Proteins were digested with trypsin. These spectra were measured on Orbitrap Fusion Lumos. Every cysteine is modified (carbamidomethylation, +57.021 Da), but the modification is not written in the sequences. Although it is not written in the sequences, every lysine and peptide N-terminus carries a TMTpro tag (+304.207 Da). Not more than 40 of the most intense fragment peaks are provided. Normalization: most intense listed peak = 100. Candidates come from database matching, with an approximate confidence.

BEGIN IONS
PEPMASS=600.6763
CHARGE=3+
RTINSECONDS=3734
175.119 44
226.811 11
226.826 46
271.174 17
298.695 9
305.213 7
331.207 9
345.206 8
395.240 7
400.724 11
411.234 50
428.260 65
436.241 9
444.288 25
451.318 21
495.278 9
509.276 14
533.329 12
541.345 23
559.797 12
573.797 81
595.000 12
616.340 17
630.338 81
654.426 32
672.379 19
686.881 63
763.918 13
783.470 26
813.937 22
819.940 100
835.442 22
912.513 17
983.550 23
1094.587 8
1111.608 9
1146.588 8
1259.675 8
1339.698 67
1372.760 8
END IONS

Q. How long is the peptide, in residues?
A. Length: 13 residues.

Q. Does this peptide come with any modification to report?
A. No.

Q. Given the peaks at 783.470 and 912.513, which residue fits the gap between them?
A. Gap of 129.043 observed, consistent with residue mass 129.043 for glutamate (E).

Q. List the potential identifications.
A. RPMQAEELLPGVR, probability 99%

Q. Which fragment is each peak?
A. b8++ 630.338 | b7++ 573.797 | y12 1339.698 | y4 428.260 | b9++ 686.881 | y4-NH3 411.234 | y1 175.119 | y6 654.426 | y7 783.470 | y5 541.345 | y9 983.550 | b3-NH3 672.379 | y5++ 271.174 | y8 912.513 | b6++ 509.276 | b11++ 763.918 | precursor-NH3+++ 595.000 | b4-NH3++ 400.724 | y3 331.207 | y10 1111.608 | b5-NH3++ 436.241 | b7 1146.588 | y10-NH3 1094.587 | b8 1259.675 | b3++ 345.206 | b9 1372.760 | whole tag 305.213